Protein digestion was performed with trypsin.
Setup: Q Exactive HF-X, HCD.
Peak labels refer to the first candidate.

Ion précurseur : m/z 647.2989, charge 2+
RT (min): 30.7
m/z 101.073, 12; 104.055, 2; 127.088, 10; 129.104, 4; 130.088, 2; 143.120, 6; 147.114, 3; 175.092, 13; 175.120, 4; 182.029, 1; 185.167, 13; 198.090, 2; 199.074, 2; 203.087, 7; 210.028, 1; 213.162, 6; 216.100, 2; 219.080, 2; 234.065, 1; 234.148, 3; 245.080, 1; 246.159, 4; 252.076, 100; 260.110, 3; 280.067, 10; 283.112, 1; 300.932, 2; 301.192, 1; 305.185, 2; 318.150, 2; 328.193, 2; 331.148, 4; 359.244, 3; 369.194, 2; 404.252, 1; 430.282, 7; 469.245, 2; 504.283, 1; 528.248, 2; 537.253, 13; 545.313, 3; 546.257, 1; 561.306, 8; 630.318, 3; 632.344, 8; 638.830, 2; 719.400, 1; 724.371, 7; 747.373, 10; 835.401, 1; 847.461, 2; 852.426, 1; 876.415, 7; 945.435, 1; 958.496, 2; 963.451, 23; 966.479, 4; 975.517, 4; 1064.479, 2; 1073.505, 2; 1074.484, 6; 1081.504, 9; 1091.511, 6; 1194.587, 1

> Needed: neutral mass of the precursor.
The neutral mass is 1292.583 Da, from (m/z − 1.00728) × 2.

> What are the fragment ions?
175.120: y(1), 246.159: y(2), 359.244: y(3), 430.282: y(4), 545.313: y(5), 632.344: y(6), 747.373: y(7), 876.415: y(8), 963.451: y(9), 1091.511: y(10), 546.257: y(10)²⁺, 203.087: b(2), 331.148: b(3), 945.435: y(9)-H2O, 1073.505: y(10)-H2O, 1074.484: y(10)-NH3, 537.253: y(10)-H2O²⁺, 175.092: a(2), 101.073: immonium Q, 104.055: immonium M

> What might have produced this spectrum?
1. AMQSEDSDALAR - 99%
Probable second peptide in the scan: VLDNQYGGNVSK/2 at m/z 647.34, with 147.114: y(1), 213.162: b(2), 234.148: y(2), 328.193: b(3), 504.283: y(5), 561.306: y(6), 724.371: y(7), 852.426: y(8), 966.479: y(9), 1081.504: y(10), 1194.587: y(11)